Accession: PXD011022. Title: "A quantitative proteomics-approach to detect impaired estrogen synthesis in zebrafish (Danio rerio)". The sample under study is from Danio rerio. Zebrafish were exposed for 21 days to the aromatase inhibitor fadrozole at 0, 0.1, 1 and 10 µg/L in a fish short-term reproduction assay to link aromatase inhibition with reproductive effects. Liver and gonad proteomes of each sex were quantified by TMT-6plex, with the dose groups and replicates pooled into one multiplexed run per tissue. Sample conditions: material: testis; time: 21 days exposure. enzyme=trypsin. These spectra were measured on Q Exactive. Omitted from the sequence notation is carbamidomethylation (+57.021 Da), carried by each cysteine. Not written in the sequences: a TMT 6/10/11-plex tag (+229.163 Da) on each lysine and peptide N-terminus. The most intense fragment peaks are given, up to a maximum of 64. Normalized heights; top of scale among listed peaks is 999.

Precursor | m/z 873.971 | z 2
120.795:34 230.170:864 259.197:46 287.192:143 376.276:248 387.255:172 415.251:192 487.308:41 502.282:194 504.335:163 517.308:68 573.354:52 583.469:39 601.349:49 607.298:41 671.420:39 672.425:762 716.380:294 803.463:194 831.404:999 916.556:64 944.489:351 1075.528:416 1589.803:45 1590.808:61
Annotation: 376.276 is y1 +K, 504.335 is y2 +Q, 672.425 is y4 +PA, 803.463 is y5 +M, 916.556 is y6 +L, 287.192 is b1 +G, 415.251 is b2 +Q, 502.282 is b3 +S, 601.349 is b4 +V, 716.380 is b5 +D, 831.404 is b6 +D, 944.489 is b7 +L, 1075.528 is b8 +M, 487.308 is y2-NH3, 259.197 is a1, 387.255 is a2, 573.354 is a4, 230.170 is cleaved tag
Peptide: GQSVDDLMPAQK (confident)
PTMs: only the fixed ones
Monoisotopic mass: 1745.9388 Da
Bond coverage: 10 of 11
Organism: Danio rerio
Precursor neutral mass: 1745.927 Da
Residues the ladder does not order: P9-A10